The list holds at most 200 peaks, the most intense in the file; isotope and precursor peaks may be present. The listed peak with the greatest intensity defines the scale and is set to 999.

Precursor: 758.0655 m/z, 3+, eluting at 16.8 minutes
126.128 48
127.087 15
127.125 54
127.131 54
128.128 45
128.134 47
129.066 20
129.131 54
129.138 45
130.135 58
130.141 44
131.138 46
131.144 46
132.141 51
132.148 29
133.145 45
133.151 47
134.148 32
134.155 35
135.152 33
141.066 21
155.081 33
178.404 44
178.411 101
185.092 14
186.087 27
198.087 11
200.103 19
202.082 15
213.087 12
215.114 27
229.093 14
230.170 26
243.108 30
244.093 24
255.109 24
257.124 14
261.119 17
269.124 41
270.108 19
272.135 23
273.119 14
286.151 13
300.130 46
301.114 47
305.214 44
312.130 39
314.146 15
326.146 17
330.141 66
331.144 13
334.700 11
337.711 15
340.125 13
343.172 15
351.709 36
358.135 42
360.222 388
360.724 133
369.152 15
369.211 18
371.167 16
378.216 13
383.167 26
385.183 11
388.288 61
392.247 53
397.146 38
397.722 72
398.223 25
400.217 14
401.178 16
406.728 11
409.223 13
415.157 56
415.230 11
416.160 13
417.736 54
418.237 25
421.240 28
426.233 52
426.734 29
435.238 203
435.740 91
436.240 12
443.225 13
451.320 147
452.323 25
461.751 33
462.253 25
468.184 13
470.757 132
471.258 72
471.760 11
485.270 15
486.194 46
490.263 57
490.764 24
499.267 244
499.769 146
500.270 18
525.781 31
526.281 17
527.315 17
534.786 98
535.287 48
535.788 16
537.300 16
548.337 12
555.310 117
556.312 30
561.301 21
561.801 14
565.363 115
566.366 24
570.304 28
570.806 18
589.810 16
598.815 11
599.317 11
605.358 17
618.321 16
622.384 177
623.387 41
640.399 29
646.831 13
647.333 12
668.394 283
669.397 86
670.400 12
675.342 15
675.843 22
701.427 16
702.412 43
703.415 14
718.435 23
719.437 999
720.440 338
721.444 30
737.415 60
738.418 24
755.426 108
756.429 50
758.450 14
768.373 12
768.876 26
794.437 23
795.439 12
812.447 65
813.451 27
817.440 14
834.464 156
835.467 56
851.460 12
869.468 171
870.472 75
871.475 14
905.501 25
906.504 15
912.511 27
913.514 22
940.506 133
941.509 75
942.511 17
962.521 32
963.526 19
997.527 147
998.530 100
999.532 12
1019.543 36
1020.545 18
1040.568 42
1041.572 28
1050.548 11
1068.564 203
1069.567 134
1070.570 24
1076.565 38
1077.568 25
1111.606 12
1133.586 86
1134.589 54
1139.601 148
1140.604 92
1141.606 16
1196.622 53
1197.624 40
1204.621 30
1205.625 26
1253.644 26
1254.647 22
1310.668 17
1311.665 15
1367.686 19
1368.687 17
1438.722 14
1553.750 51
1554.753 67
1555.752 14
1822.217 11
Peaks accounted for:
126.128	tag reporter
127.087	int PG-CO
127.125	tag reporter
127.131	tag reporter
128.128	tag reporter
128.134	tag reporter
129.066	int GA
129.131	tag reporter
129.138	tag reporter
130.135	tag reporter
130.141	tag reporter
131.138	tag reporter
131.144	tag reporter
132.141	tag reporter
132.148	tag reporter
133.145	tag reporter
133.151	tag reporter
134.148	tag reporter
134.155	tag reporter
135.152	tag reporter
155.081	int PG
185.092	int DP-CO
186.087	int GGA
200.103	int AGA
202.082	int SGG
213.087	int DP
229.093	int GGGG
243.108	int GGAG
244.093	int GAD
257.124	int GAGA
269.124	int PGN
270.108	int DPG
273.119	int SGGA
301.114	int GGAD
305.214	whole tag
351.709	y4-NH3++
360.222	y4++
360.724	y4++ iso1
392.247	b1
409.223	y5-NH3++
417.736	y5++
418.237	y5++ iso1
451.320	y1
452.323	y1 iso1
527.315	a2
537.300	b2-H2O
548.337	y2-NH3
555.310	b2
556.312	b2 iso1
565.363	y2
566.366	y2 iso1
605.358	y3-NH3
622.384	y3
623.387	y3 iso1
640.399	a3
668.394	b3
669.397	b3 iso1
670.400	b3 iso2
701.427	y4-H2O
702.412	y4-NH3
703.415	y4-NH3 iso1
719.437	y4
720.440	y4 iso1
721.444	y4 iso2
737.415	b4-H2O
738.418	b4-H2O iso1
755.426	b4
756.429	b4 iso1
794.437	b5-H2O
795.439	b5-H2O iso1
812.447	b5
813.451	b5 iso1
817.440	y5-NH3
834.464	y5
835.467	y5 iso1
851.460	b6-H2O
869.468	b6
870.472	b6 iso1
871.475	b6 iso2
905.501	y6
906.504	y6 iso1
912.511	a7
913.514	a7 iso1
940.506	b7
941.509	b7 iso1
942.511	b7 iso2
962.521	y7
963.526	y7 iso1
997.527	b8
998.530	b8 iso1
999.532	b8 iso2
1019.543	y8
1020.545	y8 iso1
1040.568	a9
1041.572	a9 iso1
1050.548	b9-H2O
1068.564	b9
1069.567	b9 iso1
1070.570	b9 iso2
1076.565	y9
1077.568	y9 iso1
1111.606	a10
1133.586	y10
1134.589	y10 iso1
1139.601	b10
1140.604	b10 iso1
1141.606	b10 iso2
1196.622	b11
1197.624	b11 iso1
1204.621	y11
1205.625	y11 iso1
1253.644	b12
1254.647	b12 iso1
1310.668	b13
1311.665	b13 iso1
1367.686	b14
1368.687	b14 iso1
1438.722	b15
1553.750	b16
1554.753	b16 iso1
1555.752	b16 iso2
Likeliest peptide: (tmtpro)-SYLSGGAGAAGGGGADPGNK(tmtpro) (confidence 99%)
Precursor error: +0.3 ppm
Explained intensity: 73%
Bonds covered: 19 of 19
Protein: Transcriptional repressor protein YY1 (YY1, P25490)
Protein positions: 184-203

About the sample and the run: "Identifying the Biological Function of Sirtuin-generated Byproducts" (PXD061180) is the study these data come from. Organism: Homo sapiens. The sample: strain: HCT116; material: cell lysate; extract: soluble fraction after 48-58 °C heat gradient; multiplexed treatments: water control, O-acetyl-ADP-ribose, ADP-ribose, nicotinamide, NAD, AMP (1 mM each). Proteolytic enzyme: trypsin. Instrument: Orbitrap Fusion Lumos (fragmentation by HCD).